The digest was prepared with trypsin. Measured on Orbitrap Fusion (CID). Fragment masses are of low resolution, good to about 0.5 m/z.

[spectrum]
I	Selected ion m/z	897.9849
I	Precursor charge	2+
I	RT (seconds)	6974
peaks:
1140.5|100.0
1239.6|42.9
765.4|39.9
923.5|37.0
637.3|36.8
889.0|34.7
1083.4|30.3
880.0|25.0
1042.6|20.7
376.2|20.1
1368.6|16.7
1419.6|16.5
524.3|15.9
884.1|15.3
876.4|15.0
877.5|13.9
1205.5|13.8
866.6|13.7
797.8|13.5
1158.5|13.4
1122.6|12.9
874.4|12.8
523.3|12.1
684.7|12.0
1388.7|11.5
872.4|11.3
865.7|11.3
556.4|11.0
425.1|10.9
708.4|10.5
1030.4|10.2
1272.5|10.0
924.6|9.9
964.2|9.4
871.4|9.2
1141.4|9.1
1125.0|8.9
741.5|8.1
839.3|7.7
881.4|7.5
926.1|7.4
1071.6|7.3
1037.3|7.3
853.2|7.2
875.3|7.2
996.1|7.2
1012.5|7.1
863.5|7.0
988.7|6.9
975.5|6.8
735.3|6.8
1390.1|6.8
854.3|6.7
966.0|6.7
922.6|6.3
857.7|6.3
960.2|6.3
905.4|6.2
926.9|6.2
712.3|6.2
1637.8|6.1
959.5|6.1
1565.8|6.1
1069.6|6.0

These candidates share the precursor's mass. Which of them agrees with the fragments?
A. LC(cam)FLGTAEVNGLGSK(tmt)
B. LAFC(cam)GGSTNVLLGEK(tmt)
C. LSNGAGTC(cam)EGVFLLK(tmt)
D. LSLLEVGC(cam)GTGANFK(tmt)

Best fit: D
Matching b and y ions: 2 for A, 2 for B, 5 for C and 21 for D.

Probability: 0.99
Assigned peaks: {"y9": 1140.5, "y10": 1239.6, "y5": 765.4, "y7": 923.5, "y3": 637.3, "precursor-H2O^2+": 889.0, "y8": 1083.4, "y1": 376.2, "y11": 1368.6, "b14": 1419.6, "y6": 866.6, "y13^2+": 797.8, "b12": 1158.5, "y2": 523.3, "y11^2+": 684.7, "b8": 872.4, "b5": 556.4, "y4": 708.4, "b10": 1030.4, "b13": 1272.5, "y7 M+1": 924.6, "y9 M+1": 1141.4, "y12^2+": 741.5, "b10-H2O": 1012.5, "y7-H2O": 905.4, "b7": 712.3, "b11-H2O": 1069.6}